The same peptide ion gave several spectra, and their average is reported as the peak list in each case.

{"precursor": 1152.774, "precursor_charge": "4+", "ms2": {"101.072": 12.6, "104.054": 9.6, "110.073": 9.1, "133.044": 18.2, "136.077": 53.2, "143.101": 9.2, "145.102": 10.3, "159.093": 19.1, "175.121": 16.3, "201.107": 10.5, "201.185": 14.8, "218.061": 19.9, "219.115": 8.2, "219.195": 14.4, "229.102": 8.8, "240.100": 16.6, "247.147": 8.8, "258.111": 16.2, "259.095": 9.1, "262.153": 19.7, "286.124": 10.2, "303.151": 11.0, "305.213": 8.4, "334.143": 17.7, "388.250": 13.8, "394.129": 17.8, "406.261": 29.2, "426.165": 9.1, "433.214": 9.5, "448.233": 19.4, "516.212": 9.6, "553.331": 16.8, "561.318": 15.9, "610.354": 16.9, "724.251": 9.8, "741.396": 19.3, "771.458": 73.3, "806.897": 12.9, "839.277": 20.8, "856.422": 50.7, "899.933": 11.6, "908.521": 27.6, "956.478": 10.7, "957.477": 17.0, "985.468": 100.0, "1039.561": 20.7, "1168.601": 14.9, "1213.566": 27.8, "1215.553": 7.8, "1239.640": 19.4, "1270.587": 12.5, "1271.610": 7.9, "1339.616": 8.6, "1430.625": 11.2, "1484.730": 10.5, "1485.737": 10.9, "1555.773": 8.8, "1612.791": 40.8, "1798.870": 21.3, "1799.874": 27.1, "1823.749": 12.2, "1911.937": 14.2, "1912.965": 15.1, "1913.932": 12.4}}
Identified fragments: Q immonium 101.072 | M immonium 104.054 | H immonium 110.073 | C(cam) immonium 133.044 | Y immonium 136.077 | W immonium 159.093 | y1 175.121 | int(PM-CO) 201.107 | int(GC(cam)) 218.061 | int(AF) 219.115 | int(PM) 229.102 | int(EQ-H2O) 240.100 | int(FV) 247.147 | int(EQ) 258.111 | y2 262.153 | int(PMG) 286.124 | tag ion 305.213 | int(DAF) 334.143 | int(YDD) 394.129 | b1 406.261 | int(DAFV) 433.214 | y3 448.233 | b2 553.331 | y4 561.318 | b3 610.354 | int(PMGC(cam)YD) 724.251 | b4 741.396 | y6 771.458 | y14++ 806.897 | b5 856.422 | y15++ 899.933 | y7 908.521 | y16++ 956.478 | a6 957.477 | b6 985.468 | y8 1039.561 | y9 1168.601 | b8 1213.566 | y10 1239.640 | b9 1270.587 | b9 M+1 1271.610 | b10 1430.625 | y12 1484.730 | y12 M+1 1485.737 | y13 1555.773 | y14 1612.791 | y15 1798.870 | y15 M+1 1799.874 | b13 1823.749 | y16 1911.937 | y16 M+1 1912.965
First choice: (itraq8)-TFGMDEPMGC(cam)YDDIEQADAFVLWGANMAEMHPILWSR [99%]
Formula: C197[13C]7H299N50[15N]O61S5; Intensity explained: 87%; Cleavages seen: 24 of 36; Taxon: Escherichia coli

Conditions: Organism of origin: Escherichia coli. Fragmentation by HCD.